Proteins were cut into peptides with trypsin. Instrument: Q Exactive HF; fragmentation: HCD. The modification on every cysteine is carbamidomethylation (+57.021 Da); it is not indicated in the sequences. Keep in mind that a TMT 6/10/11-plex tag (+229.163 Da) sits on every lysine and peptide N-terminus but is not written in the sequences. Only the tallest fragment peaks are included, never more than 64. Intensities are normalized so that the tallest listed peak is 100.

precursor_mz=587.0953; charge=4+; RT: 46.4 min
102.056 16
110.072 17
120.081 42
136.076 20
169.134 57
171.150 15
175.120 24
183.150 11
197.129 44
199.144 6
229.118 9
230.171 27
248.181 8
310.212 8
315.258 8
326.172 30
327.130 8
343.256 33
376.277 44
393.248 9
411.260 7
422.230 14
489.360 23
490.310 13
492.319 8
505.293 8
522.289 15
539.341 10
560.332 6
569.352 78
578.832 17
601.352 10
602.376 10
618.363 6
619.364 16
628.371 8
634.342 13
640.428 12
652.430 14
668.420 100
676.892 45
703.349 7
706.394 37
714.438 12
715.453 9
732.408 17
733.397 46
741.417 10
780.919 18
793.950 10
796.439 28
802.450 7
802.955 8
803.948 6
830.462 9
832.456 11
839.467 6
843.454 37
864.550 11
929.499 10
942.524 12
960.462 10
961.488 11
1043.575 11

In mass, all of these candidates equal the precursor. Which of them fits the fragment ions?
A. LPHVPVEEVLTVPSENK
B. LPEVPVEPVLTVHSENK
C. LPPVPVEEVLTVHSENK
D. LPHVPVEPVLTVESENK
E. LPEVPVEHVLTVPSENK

B, LPEVPVEPVLTVHSENK.

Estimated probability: 0.99
Fragment annotation: [(102.056, "E immonium"), (110.072, "H immonium"), (169.134, "int(VP-CO)"), (197.129, "int(VP)"), (229.118, "int(EV)"), (230.171, "whole tag"), (310.212, "int(PVL)"), (315.258, "a1"), (326.172, "int(PEV)"), (343.256, "b1"), (376.277, "y1"), (411.260, "int(PVLT)"), (422.230, "y5²⁺"), (522.289, "y7²⁺"), (569.352, "b3"), (578.832, "y8²⁺"), (601.352, "y3-H2O"), (619.364, "y3"), (628.371, "y9²⁺"), (640.428, "a4"), (668.420, "b4"), (676.892, "y10²⁺"), (706.394, "y4"), (732.408, "y11-H2O²⁺"), (741.417, "y11²⁺"), (830.462, "y13-H2O²⁺"), (839.467, "y13²⁺"), (843.454, "y5"), (864.550, "b6"), (942.524, "y6"), (1043.575, "y7")]